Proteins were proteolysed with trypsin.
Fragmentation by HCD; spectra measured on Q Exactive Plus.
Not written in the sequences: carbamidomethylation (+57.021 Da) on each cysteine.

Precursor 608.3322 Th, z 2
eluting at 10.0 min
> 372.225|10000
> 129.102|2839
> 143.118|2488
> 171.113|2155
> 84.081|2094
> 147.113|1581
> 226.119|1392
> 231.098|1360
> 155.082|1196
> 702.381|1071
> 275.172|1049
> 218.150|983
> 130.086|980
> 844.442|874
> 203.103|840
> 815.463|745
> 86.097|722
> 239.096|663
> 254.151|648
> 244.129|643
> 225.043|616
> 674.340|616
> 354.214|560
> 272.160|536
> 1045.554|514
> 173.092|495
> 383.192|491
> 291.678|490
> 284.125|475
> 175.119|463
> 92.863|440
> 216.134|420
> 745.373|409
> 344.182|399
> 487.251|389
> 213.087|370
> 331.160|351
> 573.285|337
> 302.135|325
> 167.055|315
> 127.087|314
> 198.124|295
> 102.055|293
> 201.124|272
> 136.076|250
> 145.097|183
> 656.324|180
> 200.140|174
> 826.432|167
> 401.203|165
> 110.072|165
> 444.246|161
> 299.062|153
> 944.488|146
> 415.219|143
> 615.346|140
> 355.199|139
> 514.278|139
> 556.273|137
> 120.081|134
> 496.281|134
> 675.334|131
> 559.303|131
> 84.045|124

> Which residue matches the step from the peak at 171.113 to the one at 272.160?
The spacing comes out at 101.047. That corresponds to threonine (T), residue mass 101.048.

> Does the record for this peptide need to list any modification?
None.

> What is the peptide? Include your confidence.
VATELSKDPGAK
Estimated confidence: almost certain, 99%

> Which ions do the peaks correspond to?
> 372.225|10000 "y4"
> 129.102|2839 "y1-H2O"
> 143.118|2488 "a2"
> 171.113|2155 "b2"
> 84.081|2094 "immonium K-NH3"
> 147.113|1581 "y1"
> 226.119|1392 "internal PGA"
> 231.098|1360 "internal TE"
> 155.082|1196 "internal PG"
> 702.381|1071 "y7"
> 275.172|1049 "y3"
> 218.150|983 "y2"
> 130.086|980 "y1-NH3"
> 844.442|874 "b8"
> 203.103|840 "internal TE-CO"
> 815.463|745 "y8"
> 86.097|722 "immonium L/I"
> 239.096|663 "unknown"
> 254.151|648 "b3-H2O"
> 244.129|643 "internal KD"
> 225.043|616 "unknown"
> 674.340|616 "unknown"
> 354.214|560 "y4-H2O"
> 272.160|536 "b3"
> 1045.554|514 "y10"
> 173.092|495 "internal AT"
> 383.192|491 "b4-H2O"
> 291.678|490 "unknown"
> 284.125|475 "internal ATE-H2O"
> 175.119|463 "unknown"
> 92.863|440 "unknown"
> 216.134|420 "internal SK"
> 745.373|409 "unknown"
> 344.182|399 "internal TEL"
> 487.251|389 "y5"
> 213.087|370 "internal DP"
> 331.160|351 "internal SKD"
> 573.285|337 "unknown"
> 302.135|325 "internal ATE"
> 167.055|315 "unknown"
> 127.087|314 "internal PG-CO"
> 198.124|295 "internal SK-H2O"
> 102.055|293 "immonium E"
> 201.124|272 "y2-NH3"
> 136.076|250 "unknown"
> 145.097|183 "internal AT-CO"
> 656.324|180 "unknown"
> 200.140|174 "y2-H2O"
> 826.432|167 "b8-H2O"
> 401.203|165 "b4"
> 110.072|165 "unknown"
> 444.246|161 "internal LSKD"
> 299.062|153 "unknown"
> 944.488|146 "unknown"
> 415.219|143 "internal ATEL"
> 615.346|140 "y6"
> 355.199|139 "y4-NH3"
> 514.278|139 "unknown"
> 556.273|137 "unknown"
> 120.081|134 "unknown"
> 496.281|134 "b5-H2O"
> 675.334|131 "unknown"
> 559.303|131 "unknown"
> 84.045|124 "immonium E-H2O"

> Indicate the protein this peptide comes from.
Parvulin-like PPIase (EHO51_02435, A0A3G8M433, Methylocystis rosea), residues 178 to 189; it is shared, with other genes numbering 1.

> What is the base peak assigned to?
m/z 372.225: y4, the last 4 residues (PGAK), charge 1+.